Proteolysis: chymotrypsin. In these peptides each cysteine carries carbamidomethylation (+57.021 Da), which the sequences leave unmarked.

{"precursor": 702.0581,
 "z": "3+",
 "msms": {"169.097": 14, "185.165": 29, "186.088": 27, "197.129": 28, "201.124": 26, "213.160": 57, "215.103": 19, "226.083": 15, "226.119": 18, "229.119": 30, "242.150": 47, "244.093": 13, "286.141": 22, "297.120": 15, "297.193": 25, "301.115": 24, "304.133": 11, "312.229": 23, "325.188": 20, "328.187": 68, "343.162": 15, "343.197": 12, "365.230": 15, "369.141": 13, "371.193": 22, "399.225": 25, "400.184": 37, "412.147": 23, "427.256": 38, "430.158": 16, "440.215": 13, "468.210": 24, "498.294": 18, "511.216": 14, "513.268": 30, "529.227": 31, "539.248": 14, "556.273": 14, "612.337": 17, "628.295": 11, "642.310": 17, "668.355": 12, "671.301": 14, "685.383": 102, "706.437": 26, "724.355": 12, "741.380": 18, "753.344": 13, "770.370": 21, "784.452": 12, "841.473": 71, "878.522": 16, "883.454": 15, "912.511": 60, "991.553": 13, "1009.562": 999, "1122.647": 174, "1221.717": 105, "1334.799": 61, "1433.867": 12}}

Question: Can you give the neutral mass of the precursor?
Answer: Take the m/z, subtract 1.00728, multiply what remains by 3, and you get 2103.152 Da.

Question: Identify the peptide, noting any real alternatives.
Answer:
1. AAVENADVIVIPAGVPRKPGM (99%)

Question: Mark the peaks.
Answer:
  169.097 int. PA
  185.165 int. VI-CO
  186.088 int. NA
  197.129 int. VP
  201.124 int. VE-CO
  213.160 int. VI
  215.103 int. DV
  226.083 int. EN-H2O
  226.119 int. PAG
  229.119 int. VE
  242.150 b3+
  244.093 int. EN
  286.141 int. ADV
  301.115 int. NAD
  304.133 y3+
  312.229 int. VIV
  325.188 int. PAGV
  328.187 int. DVI
  343.162 int. VEN
  343.197 y6++
  371.193 b4+
  399.225 int. ADVI
  400.184 int. NADV
  427.256 int. DVIV
  430.158 int. ENAD
  468.210 b5-NH3+
  539.248 b6-NH3+
  556.273 b6+
  668.355 y6-NH3+
  671.301 b7+
  685.383 y6+
  753.344 b8-NH3+
  770.370 b8+
  784.452 y7+
  841.473 y8+
  883.454 b9+
  912.511 y9+
  1009.562 y10+
  1122.647 y11+
  1221.717 y12+
  1334.799 y13+
  1433.867 y14+